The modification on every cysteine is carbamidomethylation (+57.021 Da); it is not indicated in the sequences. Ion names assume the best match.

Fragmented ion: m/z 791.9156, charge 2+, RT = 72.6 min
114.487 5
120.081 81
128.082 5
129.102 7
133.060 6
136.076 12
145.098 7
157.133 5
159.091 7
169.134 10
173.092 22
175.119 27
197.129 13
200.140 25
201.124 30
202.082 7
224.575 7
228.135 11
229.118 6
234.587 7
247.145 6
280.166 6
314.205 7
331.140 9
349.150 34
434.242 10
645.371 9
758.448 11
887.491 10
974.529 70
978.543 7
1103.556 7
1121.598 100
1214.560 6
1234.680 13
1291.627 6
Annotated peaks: 120.081 -> imm F | 175.119 -> y1 | 200.140 -> internal-NI-CO | 202.082 -> internal-SN | 228.135 -> internal-NI | 331.140 -> b3-H2O | 349.150 -> b3 | 645.371 -> y5 | 758.448 -> y6 | 887.491 -> y7 | 974.529 -> y8 | 1121.598 -> y9 | 1234.680 -> y10
Likeliest peptide: FSNIFSELQQTLR (confidence 99%)
Elemental formula: C71H111N19O22
Monoisotopic mass: 1581.8151 Da
Mass error: +1.0 ppm
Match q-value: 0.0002
Protein's organism: Sordaria macrospora
Observed mass: 1581.817 Da
Residues whose order the peaks leave open: F1-N3, Q9-L12

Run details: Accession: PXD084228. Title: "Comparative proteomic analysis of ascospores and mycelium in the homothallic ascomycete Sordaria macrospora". Sample origin: Sordaria macrospora. The sample: genotype: wild type; medium: SWG medium. Cleavage enzyme: trypsin. For these measurements the instrument was Q Exactive HF and fragmentation was done by HCD.